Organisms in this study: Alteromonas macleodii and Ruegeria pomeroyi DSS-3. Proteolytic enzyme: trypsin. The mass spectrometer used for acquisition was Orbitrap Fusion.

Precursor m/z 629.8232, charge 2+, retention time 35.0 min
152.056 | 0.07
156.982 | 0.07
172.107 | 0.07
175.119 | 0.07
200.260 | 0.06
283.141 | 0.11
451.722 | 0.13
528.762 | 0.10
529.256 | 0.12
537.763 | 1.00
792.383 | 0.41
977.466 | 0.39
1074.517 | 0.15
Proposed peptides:
1. LAPGQSETTQAR (90%)
Mods: none | Matched intensity: 90% | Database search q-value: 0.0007 | Organism: Ruegeria pomeroyi | Neutral mass: 1257.632 Da | Order taken from the database: L1-A2, G4-Q5, S6-A11
Matched peaks:
175.119  y1
283.141  int. PGQ
451.722  y8-H2O^2
528.762  y10-H2O^2
529.256  y10-NH3^2
537.763  y10^2
792.383  y7
977.466  y9
1074.517  y10